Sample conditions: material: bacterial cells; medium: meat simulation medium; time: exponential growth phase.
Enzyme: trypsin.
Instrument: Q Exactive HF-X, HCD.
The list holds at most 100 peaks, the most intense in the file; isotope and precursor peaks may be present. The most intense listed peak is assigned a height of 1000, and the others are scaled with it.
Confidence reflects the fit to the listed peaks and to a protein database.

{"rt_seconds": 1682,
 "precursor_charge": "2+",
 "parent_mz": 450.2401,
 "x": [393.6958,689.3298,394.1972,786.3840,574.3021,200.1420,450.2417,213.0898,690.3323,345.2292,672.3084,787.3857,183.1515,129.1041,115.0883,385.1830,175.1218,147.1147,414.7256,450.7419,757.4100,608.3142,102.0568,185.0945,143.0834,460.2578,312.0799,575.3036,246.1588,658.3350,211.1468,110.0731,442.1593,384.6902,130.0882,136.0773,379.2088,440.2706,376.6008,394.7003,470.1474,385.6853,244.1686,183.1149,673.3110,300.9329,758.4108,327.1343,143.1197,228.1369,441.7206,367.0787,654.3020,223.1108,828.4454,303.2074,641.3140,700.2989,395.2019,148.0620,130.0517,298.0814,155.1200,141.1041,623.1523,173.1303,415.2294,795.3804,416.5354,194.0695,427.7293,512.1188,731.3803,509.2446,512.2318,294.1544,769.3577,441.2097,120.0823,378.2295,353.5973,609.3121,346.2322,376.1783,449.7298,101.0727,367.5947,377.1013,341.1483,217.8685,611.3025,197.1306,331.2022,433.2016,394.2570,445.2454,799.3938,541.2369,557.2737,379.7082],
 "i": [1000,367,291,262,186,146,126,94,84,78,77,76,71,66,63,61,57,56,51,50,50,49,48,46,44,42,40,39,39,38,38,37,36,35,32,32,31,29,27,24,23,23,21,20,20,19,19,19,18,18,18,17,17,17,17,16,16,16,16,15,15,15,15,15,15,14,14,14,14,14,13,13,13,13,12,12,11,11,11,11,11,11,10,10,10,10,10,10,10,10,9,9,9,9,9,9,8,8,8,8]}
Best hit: LPDNDVAR (almost certain, 99%)
Formula: C37H62N12O14 | Monoisotopic mass: 898.4508 Da | Explained intensity: 68% | Cleavages seen: 7 of 7
Peak assignments: 393.70 y7++ | 689.33 y6 | 394.20 y7++ isotope | 786.38 y7 | 574.30 y5 | 450.24 precursor++ | 213.09 internal-PD | 690.33 y6 isotope | 345.23 y3 | 672.31 y6-NH3 | 787.39 y7 isotope | 183.15 a2 | 385.18 y7-NH3++ | 175.12 y1 | 450.74 precursor++ isotope | 185.09 internal-PD-CO | 460.26 y4 | 575.30 y5 isotope | 246.16 y2 | 211.15 b2 | 442.16 internal-PDND | 384.69 y7-H2O++ | 394.70 y7++ 2nd isotope | 385.69 y7-NH3++ isotope | 673.31 y6-NH3 isotope | 327.13 internal-PDN | 441.72 precursor-NH3++ | 395.20 y7++ 3rd isotope | 769.36 y7-NH3 | 346.23 y3 isotope | 557.27 y5-NH3